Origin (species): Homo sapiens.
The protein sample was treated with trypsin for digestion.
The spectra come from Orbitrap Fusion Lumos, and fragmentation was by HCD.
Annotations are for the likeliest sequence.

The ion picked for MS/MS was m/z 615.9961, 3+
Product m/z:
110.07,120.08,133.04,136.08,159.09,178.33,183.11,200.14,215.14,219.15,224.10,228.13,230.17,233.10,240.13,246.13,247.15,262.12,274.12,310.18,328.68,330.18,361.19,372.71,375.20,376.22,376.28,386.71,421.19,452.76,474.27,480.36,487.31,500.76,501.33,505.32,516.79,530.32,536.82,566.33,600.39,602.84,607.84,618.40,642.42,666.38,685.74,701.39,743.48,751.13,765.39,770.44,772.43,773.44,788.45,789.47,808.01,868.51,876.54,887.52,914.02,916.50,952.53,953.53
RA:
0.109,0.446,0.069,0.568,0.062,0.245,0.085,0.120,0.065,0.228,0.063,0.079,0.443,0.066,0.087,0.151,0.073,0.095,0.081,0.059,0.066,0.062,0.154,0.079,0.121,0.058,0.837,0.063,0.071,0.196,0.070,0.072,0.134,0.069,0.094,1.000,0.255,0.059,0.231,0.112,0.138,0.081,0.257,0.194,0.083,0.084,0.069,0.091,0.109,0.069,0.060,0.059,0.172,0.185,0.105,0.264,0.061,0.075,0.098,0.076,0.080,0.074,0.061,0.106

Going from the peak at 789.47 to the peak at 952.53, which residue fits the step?
Spacing 163.06 -> tyrosine (Y), residue mass 163.06.

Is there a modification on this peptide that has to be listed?
Affirmative: carbamidomethylation on C6 and a TMT 6/10/11-plex tag on K13.

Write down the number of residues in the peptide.
The peptide is 13 residues long.

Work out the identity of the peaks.
| m/z | ion |
|---|---|
| 376.28 | y(1) +K[TMT6plex] |
| 505.32 | y(2) +E |
| 618.40 | y(3) +I |
| 789.47 | y(5) +GN |
| 952.53 | y(6) +Y |
| 247.15 | b(2) +VF |
| 361.19 | b(3) +N |
| 474.27 | b(4) +L |
| 487.31 | y(2)-H2O |
| 600.39 | y(3)-H2O |
| 772.43 | y(5)-NH3 |
| 219.15 | a(2) |
| 200.14 | int NL-CO |
| 228.13 | int NL |
| 246.13 | int C[Carbamidomethyl]L-CO |
| 262.12 | int FN |
| 274.12 | int C[Carbamidomethyl]L |
| 375.20 | int FNL |
| 421.19 | int LFC[Carbamidomethyl] |
| 120.08 | F immonium |
| 133.04 | C(cam) immonium |
| 136.08 | Y immonium |
| 230.17 | whole tag |

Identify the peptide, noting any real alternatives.
* VFNLFC[Carbamidomethyl]LYGNIEK[TMT6plex] (0.99)

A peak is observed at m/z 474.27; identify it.
m/z 474.27 is due to b(4), that is, the first 4 residues (VFNL), charge 1+.

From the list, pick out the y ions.
y1, y2, y3, y5 and y6.

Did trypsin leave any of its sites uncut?
No missed sites.

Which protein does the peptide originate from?
Heterogeneous nuclear ribonucleoprotein L-like (HNRNPLL, Q8WVV9), residues 352 to 364.